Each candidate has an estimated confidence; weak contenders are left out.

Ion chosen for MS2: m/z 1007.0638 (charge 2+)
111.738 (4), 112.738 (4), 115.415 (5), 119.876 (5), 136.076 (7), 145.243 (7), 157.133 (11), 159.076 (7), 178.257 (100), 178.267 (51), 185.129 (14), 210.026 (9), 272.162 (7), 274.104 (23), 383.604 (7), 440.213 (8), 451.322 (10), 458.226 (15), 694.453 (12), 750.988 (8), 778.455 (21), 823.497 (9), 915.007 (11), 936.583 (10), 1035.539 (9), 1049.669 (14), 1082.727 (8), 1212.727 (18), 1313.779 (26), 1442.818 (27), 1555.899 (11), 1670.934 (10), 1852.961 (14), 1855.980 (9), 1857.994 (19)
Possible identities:
  LASADIETYLLEK(tmtpro)SR 99%
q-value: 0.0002
Peak assignments:
mz,ion
694.453,y3
823.497,y4
936.583,y5
1049.669,y6
1212.727,y7
1313.779,y8
1442.818,y9
1555.899,y10
778.455,y10^2
1670.934,y11
915.007,y13^2
185.129,b2
272.162,b3
458.226,b5
440.213,b5-18
157.133,a2
159.076,int AS
274.104,int SAD
136.076,Y immonium

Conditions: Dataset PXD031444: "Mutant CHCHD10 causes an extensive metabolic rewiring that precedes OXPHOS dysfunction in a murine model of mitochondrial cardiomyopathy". The sample under study is from Mus musculus. Sample conditions: material: heart. Proteolysis was carried out with trypsin. Precursors were fragmented using HCD; instrument: Orbitrap Fusion Lumos.